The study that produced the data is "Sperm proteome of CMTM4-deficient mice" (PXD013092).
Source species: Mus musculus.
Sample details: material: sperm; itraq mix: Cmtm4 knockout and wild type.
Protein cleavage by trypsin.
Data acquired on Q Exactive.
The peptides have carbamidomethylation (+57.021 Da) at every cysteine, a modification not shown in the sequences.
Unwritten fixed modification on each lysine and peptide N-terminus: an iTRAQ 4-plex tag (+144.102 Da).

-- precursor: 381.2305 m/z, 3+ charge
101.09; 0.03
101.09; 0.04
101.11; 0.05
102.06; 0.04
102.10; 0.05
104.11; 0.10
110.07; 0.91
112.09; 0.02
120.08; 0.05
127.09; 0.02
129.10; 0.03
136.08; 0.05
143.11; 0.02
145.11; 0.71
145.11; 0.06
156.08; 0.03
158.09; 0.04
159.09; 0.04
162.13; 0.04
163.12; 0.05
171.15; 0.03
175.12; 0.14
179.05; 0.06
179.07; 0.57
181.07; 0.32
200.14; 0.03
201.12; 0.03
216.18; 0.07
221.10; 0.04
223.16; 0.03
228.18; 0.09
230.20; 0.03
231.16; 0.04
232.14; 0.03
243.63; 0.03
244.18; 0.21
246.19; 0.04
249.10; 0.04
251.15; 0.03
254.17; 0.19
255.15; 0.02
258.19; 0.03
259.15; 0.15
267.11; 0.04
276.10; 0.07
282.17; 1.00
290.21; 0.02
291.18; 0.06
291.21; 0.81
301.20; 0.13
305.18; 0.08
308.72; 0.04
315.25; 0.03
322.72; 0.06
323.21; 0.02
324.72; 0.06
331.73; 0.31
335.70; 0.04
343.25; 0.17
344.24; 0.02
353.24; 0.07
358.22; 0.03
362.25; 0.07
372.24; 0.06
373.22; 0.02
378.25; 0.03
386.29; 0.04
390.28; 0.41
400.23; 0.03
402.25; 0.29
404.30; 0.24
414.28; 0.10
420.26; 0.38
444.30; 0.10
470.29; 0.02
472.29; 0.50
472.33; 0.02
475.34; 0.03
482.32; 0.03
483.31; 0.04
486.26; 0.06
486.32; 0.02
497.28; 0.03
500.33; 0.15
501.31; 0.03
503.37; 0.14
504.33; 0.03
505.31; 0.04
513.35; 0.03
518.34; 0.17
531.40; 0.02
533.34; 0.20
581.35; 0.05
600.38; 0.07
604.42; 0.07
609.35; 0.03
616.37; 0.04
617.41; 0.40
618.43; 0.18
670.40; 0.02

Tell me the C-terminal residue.
The residue is lysine (K).

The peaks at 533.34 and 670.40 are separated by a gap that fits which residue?
A difference of 137.06 is observed; it matches histidine (H), residue mass 137.06.

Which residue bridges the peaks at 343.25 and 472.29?
Taking the difference yields 129.04, in agreement with glutamate (E), residue mass 129.04.

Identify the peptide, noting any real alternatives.
- VVEHLEK	99%

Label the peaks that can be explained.
110.07 -> immonium H; 291.21 -> y1; 145.11 -> cleaved tag; 472.29 -> b3; 420.26 -> y2; 402.25 -> y2-H2O; 244.18 -> b1; 533.34 -> y3; 343.25 -> b2; 444.30 -> a3; 305.18 -> b4^2; 216.18 -> a1; 581.35 -> a4; 102.06 -> immonium E; 335.70 -> y4^2; 609.35 -> b4; 400.23 -> y5^2; 315.25 -> a2; 670.40 -> y4

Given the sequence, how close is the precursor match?
The computed m/z is 381.2322; the error is therefore -4.3 ppm.

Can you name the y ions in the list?
y1, y2, y3, y4 and y5.

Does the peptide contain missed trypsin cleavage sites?
It has none.